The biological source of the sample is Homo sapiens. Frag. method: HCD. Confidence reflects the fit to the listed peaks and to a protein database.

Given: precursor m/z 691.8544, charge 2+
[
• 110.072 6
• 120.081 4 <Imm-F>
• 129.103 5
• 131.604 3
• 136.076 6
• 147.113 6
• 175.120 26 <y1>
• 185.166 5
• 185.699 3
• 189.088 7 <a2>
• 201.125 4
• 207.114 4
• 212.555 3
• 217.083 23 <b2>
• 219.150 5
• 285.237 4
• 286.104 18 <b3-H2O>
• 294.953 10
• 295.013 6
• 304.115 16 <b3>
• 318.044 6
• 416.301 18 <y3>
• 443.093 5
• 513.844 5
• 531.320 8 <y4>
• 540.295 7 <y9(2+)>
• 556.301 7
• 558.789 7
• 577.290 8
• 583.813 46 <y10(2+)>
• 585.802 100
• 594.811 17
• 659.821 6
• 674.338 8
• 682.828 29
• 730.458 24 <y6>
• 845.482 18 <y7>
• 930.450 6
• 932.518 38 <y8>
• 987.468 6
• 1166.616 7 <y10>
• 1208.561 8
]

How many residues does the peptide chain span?
Residue count: 12.

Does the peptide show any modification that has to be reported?
The answer is no.

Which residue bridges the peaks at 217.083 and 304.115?
The separation is 87.032, consistent with serine (S) at residue mass 87.032.

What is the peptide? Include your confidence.
SESFSDAKDKLR
Confidence in the match: 0.99

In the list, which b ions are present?
b2 and b3.

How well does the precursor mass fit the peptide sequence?
The computed m/z is 691.8492; the error is therefore +7.6 ppm.

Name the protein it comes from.
Tyrosine 3-monooxygenase (TH, P07101), residues 465 to 476.

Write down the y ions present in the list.
y1, y3, y4, y6, y7, y8, y9 and y10.